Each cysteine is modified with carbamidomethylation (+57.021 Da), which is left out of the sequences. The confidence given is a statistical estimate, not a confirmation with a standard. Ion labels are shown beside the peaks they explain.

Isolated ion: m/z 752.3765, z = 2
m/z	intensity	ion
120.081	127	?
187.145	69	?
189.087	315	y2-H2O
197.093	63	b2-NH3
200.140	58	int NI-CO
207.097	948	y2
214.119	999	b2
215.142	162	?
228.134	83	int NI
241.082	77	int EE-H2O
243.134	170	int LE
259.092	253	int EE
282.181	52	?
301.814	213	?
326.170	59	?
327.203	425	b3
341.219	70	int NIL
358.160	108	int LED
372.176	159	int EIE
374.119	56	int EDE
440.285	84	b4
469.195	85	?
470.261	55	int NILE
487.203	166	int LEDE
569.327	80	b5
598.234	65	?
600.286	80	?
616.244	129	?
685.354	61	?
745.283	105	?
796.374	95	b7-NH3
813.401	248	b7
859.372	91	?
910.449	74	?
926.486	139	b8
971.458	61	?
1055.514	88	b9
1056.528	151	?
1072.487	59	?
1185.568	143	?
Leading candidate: VNILEDEIEEITS
Certainty: 99%
Mods: none | Calculated monoisotopic mass: 1502.7352 Da | Precursor error: +2.2 ppm | Cleavages seen: 8 of 12 | Source protein: Alpha-mannosidase (SMACR_00353, A0A8S8ZHH8) | Position in protein: 1052-1064 | Taxon: Sordaria macrospora | Precursor neutral mass: 1502.738 Da | Residues the ladder does not order: V1-N2, D6-E7, E10-I11, T12-S13

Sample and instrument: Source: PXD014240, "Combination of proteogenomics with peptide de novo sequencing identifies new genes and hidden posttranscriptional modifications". The sample was obtained from Sordaria macrospora. Conditions of this sample: strain: R19027 (wild type); genotype: wild type; genome: PRJNA391581; material: mycelium; time: 7 days; medium: BMM liquid medium; method: trypsin digestion, pH 8. The protein sample was treated with trypsin for digestion.